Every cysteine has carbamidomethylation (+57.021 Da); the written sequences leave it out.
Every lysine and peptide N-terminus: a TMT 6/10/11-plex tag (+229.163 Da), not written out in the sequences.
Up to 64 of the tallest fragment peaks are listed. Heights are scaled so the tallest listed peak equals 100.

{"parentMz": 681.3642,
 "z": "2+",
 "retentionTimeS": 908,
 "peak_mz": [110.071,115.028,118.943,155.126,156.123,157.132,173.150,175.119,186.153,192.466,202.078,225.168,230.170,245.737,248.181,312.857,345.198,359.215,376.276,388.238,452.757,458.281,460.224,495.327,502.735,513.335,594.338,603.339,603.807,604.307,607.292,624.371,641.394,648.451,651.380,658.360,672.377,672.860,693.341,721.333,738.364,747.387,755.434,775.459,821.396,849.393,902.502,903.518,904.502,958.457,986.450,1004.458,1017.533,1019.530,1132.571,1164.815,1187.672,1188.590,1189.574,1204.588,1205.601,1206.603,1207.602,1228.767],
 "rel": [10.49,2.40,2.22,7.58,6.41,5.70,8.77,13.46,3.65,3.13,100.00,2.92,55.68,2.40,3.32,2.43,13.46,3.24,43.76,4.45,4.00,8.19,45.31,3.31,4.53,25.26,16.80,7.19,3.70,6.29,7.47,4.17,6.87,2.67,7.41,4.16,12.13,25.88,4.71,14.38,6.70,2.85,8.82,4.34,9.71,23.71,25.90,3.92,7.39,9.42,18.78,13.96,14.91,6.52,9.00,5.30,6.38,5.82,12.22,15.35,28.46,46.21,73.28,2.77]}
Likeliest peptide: DDFNQHK
ID confidence: 0.99
Other possibilities: none
Molecular formula: C54[13C]8H94N14[15N]2O18 | Theoretical neutral mass: 1360.7141 Da | Matched intensity: 40% | Backbone bonds with an ion: 6 of 6 | Observed mass: 1360.714 Da
Identified fragments: 110.071 -> imm(H), 230.170 -> tag ion, 345.198 -> b1+, 376.276 -> y1+, 460.224 -> b2+, 495.327 -> y2-H2O+, 513.335 -> y2+, 607.292 -> b3+, 624.371 -> y3-NH3+, 641.394 -> y3+, 693.341 -> a4+, 721.333 -> b4+, 755.434 -> y4+, 821.396 -> a5+, 849.393 -> b5+, 902.502 -> y5+, 958.457 -> a6+, 986.450 -> b6+, 1017.533 -> y6+

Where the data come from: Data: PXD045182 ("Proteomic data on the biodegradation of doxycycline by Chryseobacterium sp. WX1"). Sample origin: Chryseobacterium sp. P567. Recorded for this sample: strain: WX1; material: cells; time: 24 h; medium: doxycycline degradation medium. Cleavage enzyme: trypsin. Acquisition: HCD on Orbitrap Exploris 480.